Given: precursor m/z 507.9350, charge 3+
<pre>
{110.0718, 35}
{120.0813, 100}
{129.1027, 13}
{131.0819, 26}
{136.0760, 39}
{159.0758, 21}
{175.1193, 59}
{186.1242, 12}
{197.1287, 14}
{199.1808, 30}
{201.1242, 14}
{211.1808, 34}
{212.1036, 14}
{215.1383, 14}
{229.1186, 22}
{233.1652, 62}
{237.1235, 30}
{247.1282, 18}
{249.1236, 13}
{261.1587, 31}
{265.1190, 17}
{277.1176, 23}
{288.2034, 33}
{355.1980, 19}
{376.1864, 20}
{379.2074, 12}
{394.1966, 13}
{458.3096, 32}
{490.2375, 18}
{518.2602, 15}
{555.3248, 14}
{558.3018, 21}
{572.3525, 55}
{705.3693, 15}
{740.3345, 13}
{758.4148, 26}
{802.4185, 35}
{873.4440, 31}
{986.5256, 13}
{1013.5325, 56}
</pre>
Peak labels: 175.12: y1, 572.35: y5, 136.08: imm Y, 288.20: y2, 458.31: y4, 873.44: y8, 131.08: a2, 758.41: y7, 159.08: b2, 355.20: b4-H2O, 518.26: b5-H2O, 555.32: y5-NH3, 986.53: y9
Leading candidate: SAITYLDGENGILR 99%
Modified residues: none; Calculated mass: 1520.7835 Da; Mass error: -0.2 ppm; Intensity explained: 35%; Backbone bonds with an ion: 8 of 13; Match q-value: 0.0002; Observed mass: 1520.783 Da; Order not fixed by the main ion series: S1-A2, I3-Y5, G8-E9, G11-I12

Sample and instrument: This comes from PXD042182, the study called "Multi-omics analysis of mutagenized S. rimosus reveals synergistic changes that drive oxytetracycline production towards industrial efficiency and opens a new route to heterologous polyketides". The sample originates from Streptomyces rimosus subsp. rimosus. Sample conditions: material: cells. Digest: trypsin. The peptides were measured on Q Exactive HF. The peak lists were processed by MaxQuant, which moves fragments of known charge to their 1+ m/z.